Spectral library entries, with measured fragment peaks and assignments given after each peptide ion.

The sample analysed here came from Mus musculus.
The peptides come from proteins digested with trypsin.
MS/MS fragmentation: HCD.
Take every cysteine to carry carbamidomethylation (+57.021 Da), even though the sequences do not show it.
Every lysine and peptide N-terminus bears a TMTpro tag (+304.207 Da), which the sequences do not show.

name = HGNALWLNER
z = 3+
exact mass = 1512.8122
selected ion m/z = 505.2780
peak 717.367 100 (y5)
peak 342.691 84 (b4++)
peak 307.173 79 (b3++)
peak 531.289 44 (y4)
peak 830.452 27 (y6)
peak 159.092 22 (immonium W)
peak 418.205 16 (y3)
peak 684.375 15 (b4)
peak 293.175 15
peak 221.640 14 (b1++)
peak 207.643 13
peak 797.459 13 (b5)
peak 376.723 13
peak 175.119 12 (y1)
peak 901.489 12 (y7)
peak 328.694 10
peak 442.273 9 (b1)
peak 250.151 8 (b2++)
peak 613.338 7 (b3)
peak 399.234 7 (b5++)
peak 385.236 7
peak 284.662 5
peak 320.180 5
peak 499.297 5 (b2)
peak 350.674 5 (y5-NH3++)
peak 1072.552 5 (y9)
peak 700.341 4 (y5-NH3)
peak 401.178 4 (y3-NH3)
peak 306.671 4
peak 342.190 4
peak 272.176 4 (internal-LW-CO)
peak 1015.531 4 (y8)
peak 414.278 3 (a1)
peak 492.273 3 (b6++)
peak 243.109 3 (internal-GNA)
peak 656.381 3 (a4)
peak 172.072 3 (internal-GN)
peak 300.170 3 (internal-LW)
peak 304.162 3 (y2)
peak 158.092 3 (y1-NH3)
peak 499.604 3 (precursor-NH3+++)
peak 780.434 3 (b5-NH3)
peak 769.464 3 (a5)
peak 333.686 2 (b4-H2O++)
peak 840.436 2
peak 170.060 2
peak 470.279 2
peak 236.154 2
peak 473.316 2
peak 514.262 2 (y4-NH3)
peak 305.214 2 (tag ion)
peak 141.102 2
peak 307.662 2
peak 258.664 2
peak 334.177 2 (b4-NH3++)
peak 359.187 2 (y5++)
peak 752.436 2
peak 157.133 1
peak 683.315 1
peak 255.149 1
peak 478.276 1
peak 298.167 1 (b3-H2O++)
peak 287.135 1 (y2-NH3)
peak 187.086 1
Reliability: confident, 99%

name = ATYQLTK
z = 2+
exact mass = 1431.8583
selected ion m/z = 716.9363
peak 1272.732 100
peak 1271.732 47
peak 1275.741 33
peak 1274.742 28
peak 768.422 26 (b4)
peak 881.506 22 (b5)
peak 552.368 21 (y2)
peak 376.252 20 (b1)
peak 1057.622 18 (y6)
peak 451.321 17 (y1)
peak 665.452 17 (y3)
peak 1277.749 15
peak 982.553 13 (b6)
peak 956.574 12 (y5)
peak 640.363 12 (b3)
peak 477.300 12 (b2)
peak 793.511 11 (y4)
peak 707.932 10 (precursor-H2O++)
peak 1128.659 9
peak 233.180 8
peak 305.215 8 (tag ion)
peak 1254.715 7
peak 1200.694 7
peak 230.171 7
peak 1203.703 7
peak 708.424 5 (precursor-NH3++)
peak 348.257 5 (a1)
peak 232.177 5
peak 694.924 4
peak 141.416 4
peak 776.484 4 (y4-NH3)
peak 612.367 4 (a3)
peak 740.426 4 (a4)
peak 1257.722 4
peak 1301.731 3
peak 1000.564 3
peak 853.512 3 (a5)
peak 657.389 3
peak 622.352 3 (b3-H2O)
peak 1253.721 3
peak 141.305 2
peak 388.289 2
peak 1300.731 2
peak 179.170 2
peak 1112.592 2
peak 433.273 2
peak 964.545 2 (b6-H2O)
peak 775.502 2 (y4-H2O)
peak 938.518 1
peak 1228.704 1
peak 897.486 1
peak 449.305 1 (a2)
peak 176.160 1
peak 141.750 1
peak 459.289 1 (b2-H2O)
peak 1270.740 1
peak 141.639 1
peak 1260.729 1
peak 141.527 1
peak 968.524 1
peak 954.562 1 (a6)
Reliability: confident, 99%